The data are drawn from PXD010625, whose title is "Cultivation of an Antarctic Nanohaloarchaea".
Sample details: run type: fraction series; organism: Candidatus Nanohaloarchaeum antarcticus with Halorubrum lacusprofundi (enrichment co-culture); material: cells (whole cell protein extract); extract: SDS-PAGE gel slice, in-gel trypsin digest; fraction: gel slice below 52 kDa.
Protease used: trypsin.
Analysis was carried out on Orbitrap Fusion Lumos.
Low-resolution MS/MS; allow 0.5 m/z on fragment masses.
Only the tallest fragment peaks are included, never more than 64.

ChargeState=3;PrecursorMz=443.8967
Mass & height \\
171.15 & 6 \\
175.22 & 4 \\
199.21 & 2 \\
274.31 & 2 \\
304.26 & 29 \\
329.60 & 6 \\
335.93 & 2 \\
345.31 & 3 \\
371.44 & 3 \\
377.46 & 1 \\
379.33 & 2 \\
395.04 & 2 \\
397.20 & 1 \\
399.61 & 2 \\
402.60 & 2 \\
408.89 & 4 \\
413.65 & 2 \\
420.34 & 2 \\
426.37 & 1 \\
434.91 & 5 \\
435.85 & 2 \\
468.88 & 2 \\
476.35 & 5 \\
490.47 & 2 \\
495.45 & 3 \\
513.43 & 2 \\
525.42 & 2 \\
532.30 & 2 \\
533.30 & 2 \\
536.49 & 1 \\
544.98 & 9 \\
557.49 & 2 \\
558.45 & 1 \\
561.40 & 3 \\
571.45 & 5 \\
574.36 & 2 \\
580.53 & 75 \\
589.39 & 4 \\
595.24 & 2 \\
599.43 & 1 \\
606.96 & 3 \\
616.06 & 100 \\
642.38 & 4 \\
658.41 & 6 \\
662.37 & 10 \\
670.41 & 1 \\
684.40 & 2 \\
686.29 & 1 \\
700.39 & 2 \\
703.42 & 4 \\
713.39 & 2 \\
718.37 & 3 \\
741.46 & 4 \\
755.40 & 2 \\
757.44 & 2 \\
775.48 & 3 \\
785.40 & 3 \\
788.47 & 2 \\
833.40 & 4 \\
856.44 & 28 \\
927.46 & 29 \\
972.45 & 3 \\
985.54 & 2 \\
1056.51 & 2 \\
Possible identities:
1) VAAVRDEIGDER - 99%
Chemical formula: C54H92N18O21
Calculated monoisotopic mass: 1328.6684 Da
Explained intensity: 58%
Bond coverage: 10 of 11
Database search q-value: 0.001
Order not shown by the fragments: G9-D10
Peak assignments: b2 = 171.15 | y1 = 175.22 | y2 = 304.26 | b7(2+) = 371.44 | y4 = 476.35 | y8(2+) = 495.45 | y9(2+) = 544.98 | y10(2+) = 580.53 | y5 = 589.39 | y11(2+) = 616.06 | y6 = 718.37 | b7 = 741.46 | y7 = 833.40